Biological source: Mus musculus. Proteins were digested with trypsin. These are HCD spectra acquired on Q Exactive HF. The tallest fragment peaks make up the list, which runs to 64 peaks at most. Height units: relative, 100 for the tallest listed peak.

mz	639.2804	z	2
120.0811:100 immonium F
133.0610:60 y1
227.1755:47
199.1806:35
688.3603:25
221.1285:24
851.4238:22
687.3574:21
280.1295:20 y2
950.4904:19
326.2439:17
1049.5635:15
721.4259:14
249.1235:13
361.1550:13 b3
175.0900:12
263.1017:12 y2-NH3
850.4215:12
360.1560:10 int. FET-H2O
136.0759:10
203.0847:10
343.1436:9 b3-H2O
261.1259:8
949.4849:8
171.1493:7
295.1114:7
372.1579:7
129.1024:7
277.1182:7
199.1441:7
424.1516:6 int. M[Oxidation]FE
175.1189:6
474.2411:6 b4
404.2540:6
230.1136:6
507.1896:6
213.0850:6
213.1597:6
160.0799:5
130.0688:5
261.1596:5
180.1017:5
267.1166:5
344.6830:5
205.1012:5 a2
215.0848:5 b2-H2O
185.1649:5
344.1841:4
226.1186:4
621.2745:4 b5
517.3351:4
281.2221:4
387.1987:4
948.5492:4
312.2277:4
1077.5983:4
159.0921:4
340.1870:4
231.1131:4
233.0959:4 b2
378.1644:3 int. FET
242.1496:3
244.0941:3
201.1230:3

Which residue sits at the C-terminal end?
Asparagine, symbol N.

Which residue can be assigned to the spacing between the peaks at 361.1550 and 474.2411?
It works out to 113.0861, which fits leucine or isoleucine (L/I) (residue mass 113.0841).

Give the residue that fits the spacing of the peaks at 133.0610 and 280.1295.
A residue mass of 147.0684, that of phenylalanine (F), matches the observed gap of 147.0685.

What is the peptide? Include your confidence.
MTQIM[Oxidation]FETFN
Est. probability: 99%

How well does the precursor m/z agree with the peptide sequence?
The error is -0.4 ppm relative to the theoretical m/z of 639.2807.